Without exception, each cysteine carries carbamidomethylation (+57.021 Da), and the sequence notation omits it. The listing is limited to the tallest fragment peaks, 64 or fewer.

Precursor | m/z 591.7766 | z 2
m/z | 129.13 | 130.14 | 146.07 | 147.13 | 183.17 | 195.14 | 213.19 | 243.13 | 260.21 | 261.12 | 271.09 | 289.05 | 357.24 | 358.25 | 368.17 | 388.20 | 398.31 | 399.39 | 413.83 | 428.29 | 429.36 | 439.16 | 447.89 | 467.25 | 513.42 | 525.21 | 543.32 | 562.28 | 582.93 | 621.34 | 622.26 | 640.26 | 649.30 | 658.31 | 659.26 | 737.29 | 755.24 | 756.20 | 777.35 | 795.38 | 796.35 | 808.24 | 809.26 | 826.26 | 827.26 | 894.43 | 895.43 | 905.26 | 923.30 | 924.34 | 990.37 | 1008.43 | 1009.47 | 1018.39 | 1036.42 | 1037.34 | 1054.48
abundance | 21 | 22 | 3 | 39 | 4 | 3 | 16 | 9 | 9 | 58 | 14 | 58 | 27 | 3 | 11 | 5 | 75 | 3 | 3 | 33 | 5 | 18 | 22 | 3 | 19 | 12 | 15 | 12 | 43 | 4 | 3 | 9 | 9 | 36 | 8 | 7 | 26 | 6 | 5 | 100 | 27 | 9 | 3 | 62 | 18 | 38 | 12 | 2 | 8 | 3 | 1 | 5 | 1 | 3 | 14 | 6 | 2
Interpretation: (+26)-DM(ox)VHDDAPLK
Probability correct: 0.85
Next best: another sequence or form, probability 0.15
Modified residues: an acetaldehyde adduct on the N-terminus and oxidation on M2
Mass error: -0.0 ppm
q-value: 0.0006
Fragment assignments:
mz,ion
147.13,y1+
260.21,y2+
357.24,y3+
428.29,y4+
543.32,y5+
658.31,y6+
795.38,y7+
398.31,y7++
894.43,y8+
447.89,y8++
289.05,b2+
388.20,b3+
525.21,b4+
640.26,b5+
755.24,b6+
826.26,b7+
413.83,b7++
923.30,b8+
1036.42,b9+
129.13,y1-H2O+
130.14,y1-NH3+
243.13,y2-NH3+
777.35,y7-H2O+
271.09,b2-H2O+
737.29,b6-H2O+
808.24,b7-H2O+
905.26,b8-H2O+
1018.39,b9-H2O+
261.12,a2+
1008.43,a9+
582.93,prec-H2O++
358.25,y3+ iso1
429.36,y4+ iso1
659.26,y6+ iso1
756.20,b6+ iso1
796.35,y7+ iso1
827.26,b7+ iso1
895.43,y8+ iso1
924.34,b8+ iso1
1037.34,b9+ iso1

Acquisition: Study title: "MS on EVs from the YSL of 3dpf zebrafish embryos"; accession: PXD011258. The sample originates from Danio rerio. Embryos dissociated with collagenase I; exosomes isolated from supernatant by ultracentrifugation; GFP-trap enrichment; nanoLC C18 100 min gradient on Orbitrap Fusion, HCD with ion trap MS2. The digest was prepared with trypsin. MS instrument: LTQ Orbitrap | fragmentation: HCD. Fragment m/z values are accurate only to about 0.5.